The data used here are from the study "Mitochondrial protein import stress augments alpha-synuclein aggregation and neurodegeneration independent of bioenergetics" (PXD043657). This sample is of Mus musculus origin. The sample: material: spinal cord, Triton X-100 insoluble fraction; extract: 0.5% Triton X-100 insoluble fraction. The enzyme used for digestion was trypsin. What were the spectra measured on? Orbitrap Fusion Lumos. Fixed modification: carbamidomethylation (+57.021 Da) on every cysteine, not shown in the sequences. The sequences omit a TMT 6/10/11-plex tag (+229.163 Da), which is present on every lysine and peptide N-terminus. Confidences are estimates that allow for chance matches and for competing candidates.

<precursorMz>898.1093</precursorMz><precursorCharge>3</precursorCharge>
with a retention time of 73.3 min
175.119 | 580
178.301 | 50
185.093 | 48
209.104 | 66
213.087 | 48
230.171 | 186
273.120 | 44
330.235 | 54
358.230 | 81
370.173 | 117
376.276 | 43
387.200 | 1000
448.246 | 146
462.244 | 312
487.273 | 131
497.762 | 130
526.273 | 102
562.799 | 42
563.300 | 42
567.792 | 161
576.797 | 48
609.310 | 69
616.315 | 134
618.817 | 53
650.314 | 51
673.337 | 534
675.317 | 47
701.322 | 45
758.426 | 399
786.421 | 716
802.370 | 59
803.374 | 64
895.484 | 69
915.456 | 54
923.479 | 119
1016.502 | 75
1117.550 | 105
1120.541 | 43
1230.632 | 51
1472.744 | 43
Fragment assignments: 358.230 [b1]; 487.273 [b2]; 616.315 [b3]; 673.337 [b4]; 786.421 [b5]; 923.479 [b6]; 462.244 [b6 2+]; 497.762 [b7 2+]; 526.273 [b8 2+]; 576.797 [b9 2+]; 650.314 [b10 2+]; 567.792 [b9-H2O 2+]; 330.235 [a1]; 758.426 [a5]; 895.484 [a6]; 185.093 [internal DP-CO]; 209.104 [internal HA]; 213.087 [internal DP]; 230.171 [tag ion]
Matches: {"QEEGLHAGTM[Oxidation]LTTLTAQDPDRY": "95%"}
PTMs: oxidation on M10
Formula: C111[13C]4H183N30[15N]O41S
Calculated monoisotopic mass: 2691.3013 Da
Intensity explained: 55%
Backbone bonds with an ion: 10 of 21
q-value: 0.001
Protein match: Cadherin-2 (Cdh2, P15116)
Residues: 506-527
Species: Mus musculus
Specificity: one end was not made by the enzyme
Order not shown by the fragments: L11-Y22